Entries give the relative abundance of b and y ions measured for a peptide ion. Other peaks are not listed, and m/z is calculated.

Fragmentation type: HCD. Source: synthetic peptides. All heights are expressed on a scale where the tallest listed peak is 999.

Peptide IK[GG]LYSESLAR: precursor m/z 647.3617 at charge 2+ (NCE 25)
175.119 30 y1
246.156 30 y2
356.229 280 b2
359.240 10 y3
446.272 60 y4
469.313 150 b3
575.315 40 y5
590.820 400 y9²⁺
632.377 70 b4
662.347 220 y6
719.409 20 b5
825.410 460 y7
848.451 20 b6
935.483 10 b7
938.494 999 y8
1048.567 10 b8
1119.604 20 b9
1180.632 30 y9

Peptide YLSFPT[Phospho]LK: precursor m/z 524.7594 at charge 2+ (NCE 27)
147.113 20 y1
260.197 30 y2
277.155 380 b2
364.187 60 b3
538.264 150 y4
685.332 80 y5
772.364 999 y6
885.448 130 y7

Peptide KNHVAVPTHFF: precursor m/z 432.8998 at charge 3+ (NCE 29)
166.086 170 y1
190.606 20 b3²⁺
240.140 210 b4²⁺
243.145 10 b2
275.658 689 b5²⁺
313.155 130 y2
324.661 470 y5²⁺
325.193 310 b6²⁺
374.195 30 y6²⁺
380.204 420 b3
424.243 20 b8²⁺
450.214 290 y3
479.272 170 b4
492.772 90 b9²⁺
550.310 549 b5
551.261 60 y4
566.307 80 b10²⁺
584.799 20 y10²⁺
648.314 999 y5
747.382 130 y6
818.420 70 y7
847.478 30 b8

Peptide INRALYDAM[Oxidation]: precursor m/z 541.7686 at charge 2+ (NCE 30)
166.053 999 y1
228.134 20 b2
237.090 430 y2
352.117 120 y3
384.235 80 b3
423.727 70 b7²⁺
455.272 80 b4
459.246 30 b8²⁺
515.181 100 y4
568.357 370 b5
628.265 20 y5
731.420 350 b6
846.447 839 b7
855.403 50 y7
917.484 629 b8
969.446 90 y8

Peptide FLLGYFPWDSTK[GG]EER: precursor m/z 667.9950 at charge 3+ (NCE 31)
175.119 70 y1
261.160 390 b2
304.162 40 y2
374.244 30 b3
388.698 10 y5²⁺
432.215 20 y6²⁺
433.204 40 y3
582.768 40 y8²⁺
594.329 10 b5
631.294 999 y9²⁺
675.342 40 y4
704.828 370 y10²⁺
741.397 20 b6
776.390 80 y5
786.360 20 y11²⁺
814.871 90 y12²⁺
838.450 120 b7
863.422 170 y6
871.413 140 y13²⁺
927.955 10 y14²⁺
978.449 200 y7
1164.528 110 y8
1261.581 490 y9
1408.649 20 y10

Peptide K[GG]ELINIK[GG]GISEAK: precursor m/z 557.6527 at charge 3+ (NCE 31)
147.113 70 y1
218.150 200 y2
347.193 30 y3
356.703 10 b5²⁺
372.188 70 b2
413.245 40 b6²⁺
423.738 180 y7²⁺
434.225 180 y4
480.280 150 y8²⁺
485.272 150 b3
534.314 40 b7²⁺
537.301 60 y9²⁺
547.309 90 y5
593.843 30 y10²⁺
598.356 160 b4
604.330 999 y6
650.385 30 y11²⁺
712.399 220 b5
727.404 20 b11²⁺
825.483 200 b6
846.468 300 y7
959.552 40 y8
1073.595 30 y9

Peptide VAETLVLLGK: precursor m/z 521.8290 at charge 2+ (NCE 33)
147.113 80 y1
171.113 879 b2
204.134 370 y2
300.155 140 b3
317.218 519 y3
401.203 60 b4
430.302 579 y4
514.287 130 b5
529.371 420 y5
613.356 20 b6
642.455 330 y6
726.440 30 b7
743.503 629 y7
872.545 999 y8
943.582 729 y9

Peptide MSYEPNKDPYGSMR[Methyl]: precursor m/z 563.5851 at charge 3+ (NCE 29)
189.135 50 y1
219.080 160 b2
362.676 170 y6²⁺
382.143 20 b3
407.207 30 y3
464.229 340 y4
483.205 50 b8²⁺
484.237 50 y8²⁺
511.186 50 b4
541.258 20 y9²⁺
589.785 999 y10²⁺
627.292 200 y5
654.306 60 y11²⁺
724.345 659 y6
735.838 190 y12²⁺
779.354 609 y13²⁺
839.372 200 y7
965.403 180 b8
967.467 60 y8
1081.510 20 y9
1178.562 90 y10

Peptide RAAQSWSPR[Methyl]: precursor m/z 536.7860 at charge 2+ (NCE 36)
189.135 999 y1
228.146 50 b2
286.187 170 y2
299.183 50 b3
373.219 70 y3
427.241 50 b4
514.273 310 b5
559.299 80 y4
646.331 250 y5
700.353 300 b6
774.389 220 y6
787.385 929 b7
845.426 529 y7
916.464 500 y8

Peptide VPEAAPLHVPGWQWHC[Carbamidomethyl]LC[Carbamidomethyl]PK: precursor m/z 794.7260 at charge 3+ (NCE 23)
468.245 399 b5
734.834 799 y11²⁺
914.509 200 b9
957.966 999 y15²⁺
993.485 200 y16²⁺
1093.525 200 y18²⁺

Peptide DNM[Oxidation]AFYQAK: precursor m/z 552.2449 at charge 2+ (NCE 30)
147.113 380 y1
218.150 420 y2
230.077 400 b2
346.208 180 y3
377.113 440 b3
437.710 180 y7²⁺
448.150 140 b4
494.731 80 y8²⁺
509.272 669 y4
656.340 999 y5
727.377 979 y6
874.413 280 y7

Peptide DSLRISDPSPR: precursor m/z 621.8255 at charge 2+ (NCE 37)
175.119 50 y1
203.066 20 b2
272.172 50 y2
456.257 999 y4
472.251 50 b4
564.312 20 y10²⁺
585.336 10 b5
658.315 10 y6
672.367 130 b6
771.400 20 y7
787.394 500 b7
971.479 10 b9